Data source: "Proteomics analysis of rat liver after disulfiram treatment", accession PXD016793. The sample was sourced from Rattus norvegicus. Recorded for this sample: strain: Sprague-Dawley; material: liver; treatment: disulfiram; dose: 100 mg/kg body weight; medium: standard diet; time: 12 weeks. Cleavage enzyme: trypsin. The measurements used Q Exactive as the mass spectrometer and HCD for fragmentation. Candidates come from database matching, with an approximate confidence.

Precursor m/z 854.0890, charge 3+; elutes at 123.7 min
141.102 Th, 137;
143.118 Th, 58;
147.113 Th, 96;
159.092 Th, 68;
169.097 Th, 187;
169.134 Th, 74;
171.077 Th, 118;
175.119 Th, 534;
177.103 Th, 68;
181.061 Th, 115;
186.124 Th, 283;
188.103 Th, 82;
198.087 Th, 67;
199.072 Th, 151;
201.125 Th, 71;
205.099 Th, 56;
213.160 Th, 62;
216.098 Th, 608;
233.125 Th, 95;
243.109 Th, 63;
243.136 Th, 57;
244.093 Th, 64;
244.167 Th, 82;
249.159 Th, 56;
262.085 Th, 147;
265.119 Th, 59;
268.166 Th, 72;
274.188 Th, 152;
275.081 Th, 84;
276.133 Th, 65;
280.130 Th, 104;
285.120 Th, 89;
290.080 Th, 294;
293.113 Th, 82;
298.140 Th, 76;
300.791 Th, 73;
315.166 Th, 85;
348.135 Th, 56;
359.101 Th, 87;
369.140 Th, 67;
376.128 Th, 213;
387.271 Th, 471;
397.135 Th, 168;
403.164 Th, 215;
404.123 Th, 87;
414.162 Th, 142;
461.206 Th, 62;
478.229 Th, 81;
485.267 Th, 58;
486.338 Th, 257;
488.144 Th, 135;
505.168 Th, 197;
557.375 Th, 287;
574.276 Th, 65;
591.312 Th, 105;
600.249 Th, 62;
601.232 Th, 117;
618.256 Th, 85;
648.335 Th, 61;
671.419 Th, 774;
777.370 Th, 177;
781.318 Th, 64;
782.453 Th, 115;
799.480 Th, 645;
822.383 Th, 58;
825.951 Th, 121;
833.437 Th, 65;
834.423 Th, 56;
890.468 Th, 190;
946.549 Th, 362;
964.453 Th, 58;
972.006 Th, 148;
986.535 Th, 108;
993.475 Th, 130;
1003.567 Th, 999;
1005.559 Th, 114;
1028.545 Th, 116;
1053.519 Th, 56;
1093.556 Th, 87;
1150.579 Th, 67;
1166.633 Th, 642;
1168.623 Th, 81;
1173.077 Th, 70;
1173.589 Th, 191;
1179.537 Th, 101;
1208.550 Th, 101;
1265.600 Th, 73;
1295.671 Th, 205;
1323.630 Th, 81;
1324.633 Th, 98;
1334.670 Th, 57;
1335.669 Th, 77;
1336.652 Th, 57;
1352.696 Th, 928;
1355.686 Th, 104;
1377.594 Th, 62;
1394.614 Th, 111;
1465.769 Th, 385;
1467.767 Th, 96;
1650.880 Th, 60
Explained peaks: 175.12 [y1+ +R]; 274.19 [y2+ +V]; 387.27 [y3+ +L]; 486.34 [y4+ +V]; 557.38 [y5+ +A]; 671.42 [y6+ +N]; 799.48 [y7+ +Q]; 946.55 [y8+ +F]; 1003.57 [y9+ +G]; 1166.63 [y10+ +Y]; 1295.67 [y11+ +E]; 648.34 [y11++]; 1352.70 [y12+ +G]; 1465.77 [y13+ +L]; 1650.88 [y14+ +K(+57.02)]; 825.95 [y14++]; 890.47 [y15++ +E]; 972.01 [y16++ +Y]; 1028.55 [y17++ +L]; 1173.08 [y19++ +C(+57.02)E]; 216.10 [b2+ +TN]; 376.13 [b3+ +C(+57.02)]; 505.17 [b4+ +E]; 618.26 [b5+ +L]; 781.32 [b6+ +Y]; 1208.55 [b9+ +EK(+57.02)L]; 1265.60 [b10+ +G]; 1394.61 [b11+ +E]; 782.45 [y7-NH3+]; 986.54 [y9-NH3+]; 1334.67 [y12-H2O+]; 1335.67 [y12-NH3+]; 198.09 [b2-H2O+]; 199.07 [b2-NH3+]; 359.10 [b3-NH3+]; 488.14 [b4-NH3+]; 600.25 [b5-H2O+]; 601.23 [b5-NH3+]; 1377.59 [b11-NH3+]; 188.10 [a2+]; 348.14 [a3+]; 177.10 [GF-CO internal]; 205.10 [GF internal]; 213.16 [VL internal]; 243.11 [QN internal]; 243.14 [EL internal]; 262.09 [C(+57.02)E-CO internal]; 265.12 [YE-CO internal]; 275.08 [NC(+57.02) internal]; 276.13 [FQ internal]; 290.08 [C(+57.02)E internal]; 293.11 [YE internal]; 315.17 [EK(+57.02) internal]; 403.16 [C(+57.02)EL internal]; 404.12 [NC(+57.02)E internal]; 478.23 [YEK(+57.02) internal]; 591.31 [LYEK(+57.02) internal]; 1173.59 [y19++ isotope]
Best hit: TNC(+57.02)ELYEK(+57.02)LGEYGFQNAVLVR
Confidence: 0.90
Modified residues: carbamidomethylation on C3 and carbamidomethylation on K8
Error: +0.9 ppm
Order not shown by the fragments: T1-N2